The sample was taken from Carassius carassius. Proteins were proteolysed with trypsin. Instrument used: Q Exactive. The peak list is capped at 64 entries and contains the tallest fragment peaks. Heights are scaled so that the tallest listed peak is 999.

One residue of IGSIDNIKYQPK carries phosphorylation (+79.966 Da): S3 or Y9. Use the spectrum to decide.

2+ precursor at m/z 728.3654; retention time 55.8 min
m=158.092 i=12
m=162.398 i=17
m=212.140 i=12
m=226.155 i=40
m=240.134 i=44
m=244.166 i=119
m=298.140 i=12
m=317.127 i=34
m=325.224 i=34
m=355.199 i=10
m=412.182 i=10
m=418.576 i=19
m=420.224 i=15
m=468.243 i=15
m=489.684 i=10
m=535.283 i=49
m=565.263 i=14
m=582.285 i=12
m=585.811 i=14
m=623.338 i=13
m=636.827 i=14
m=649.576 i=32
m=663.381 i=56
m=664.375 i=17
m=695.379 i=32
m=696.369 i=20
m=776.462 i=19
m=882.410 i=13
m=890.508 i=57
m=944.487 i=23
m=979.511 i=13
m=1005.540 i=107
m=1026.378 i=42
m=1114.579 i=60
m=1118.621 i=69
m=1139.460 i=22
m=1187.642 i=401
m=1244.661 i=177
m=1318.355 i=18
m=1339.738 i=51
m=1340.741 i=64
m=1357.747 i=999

It is S3, and not Y9, that fits y7 at 890.508, y8 at 1005.540 and y9 at 1118.621. Assigned site S3: IGS(+79.97)IDNIKYQPK.

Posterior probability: 0.99
Identified fragments: 244.17 [y2], 535.28 [y4], 663.38 [y5], 776.46 [y6], 890.51 [y7], 1005.54 [y8], 1118.62 [y9], 226.16 [y2-H2O], 355.20 [y3-NH3], 1187.64 [y10-H3PO4], 1244.66 [y11-H3PO4], 240.13 [b3-H3PO4], 468.24 [b5-H3PO4], 582.29 [b6-H3PO4], 695.38 [b7-H3PO4], 1114.58 [b10-H3PO4], 420.22 [internal-KYQ]